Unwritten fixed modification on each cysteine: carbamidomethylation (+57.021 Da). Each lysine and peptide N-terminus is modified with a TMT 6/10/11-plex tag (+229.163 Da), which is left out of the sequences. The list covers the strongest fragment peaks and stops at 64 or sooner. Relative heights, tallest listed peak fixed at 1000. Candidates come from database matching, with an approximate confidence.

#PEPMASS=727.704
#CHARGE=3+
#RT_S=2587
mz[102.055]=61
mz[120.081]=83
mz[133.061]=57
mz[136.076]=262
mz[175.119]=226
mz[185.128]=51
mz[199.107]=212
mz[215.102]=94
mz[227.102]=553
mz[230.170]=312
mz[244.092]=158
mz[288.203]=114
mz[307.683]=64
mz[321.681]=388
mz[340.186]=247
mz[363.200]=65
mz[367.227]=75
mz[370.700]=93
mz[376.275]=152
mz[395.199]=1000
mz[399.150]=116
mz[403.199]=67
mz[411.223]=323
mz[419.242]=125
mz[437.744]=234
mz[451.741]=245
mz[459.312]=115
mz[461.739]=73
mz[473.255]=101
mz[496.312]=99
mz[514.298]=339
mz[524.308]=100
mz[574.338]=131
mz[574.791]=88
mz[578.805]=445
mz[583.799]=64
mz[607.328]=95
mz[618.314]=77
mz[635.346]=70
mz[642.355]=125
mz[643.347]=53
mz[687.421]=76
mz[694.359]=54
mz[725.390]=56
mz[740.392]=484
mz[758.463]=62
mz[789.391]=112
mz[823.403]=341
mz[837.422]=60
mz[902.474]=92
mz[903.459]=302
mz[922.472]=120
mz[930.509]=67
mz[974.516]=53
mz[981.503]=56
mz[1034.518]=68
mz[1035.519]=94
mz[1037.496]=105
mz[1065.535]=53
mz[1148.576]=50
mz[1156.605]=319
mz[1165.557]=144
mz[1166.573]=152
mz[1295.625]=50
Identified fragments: 175.119 -> y1, 288.203 -> y2, 514.298 -> y4, 740.392 -> y6, 370.700 -> y6(2+), 903.459 -> y7, 607.328 -> b3, 694.359 -> b4, 823.403 -> b5, 922.472 -> b6, 1037.496 -> b7, 1165.557 -> b8, 340.186 -> internal-PEI, 102.055 -> imm(E), 120.081 -> imm(F), 136.076 -> imm(Y), 230.170 -> whole tag
Ranking:
* TFESEVDQIYPEPEIR [confident]
Intensity explained: 33%
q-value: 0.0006
Observed mass: 2180.090 Da

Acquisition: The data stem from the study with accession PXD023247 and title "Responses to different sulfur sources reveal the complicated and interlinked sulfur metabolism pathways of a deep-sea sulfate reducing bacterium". Species sampled: Oceanidesulfovibrio marinus. Sample conditions: run type: fraction series; strain: CS1; material: cells. The peptides come from proteins digested with trypsin. Fragmentation: HCD; instrument: Q Exactive Plus.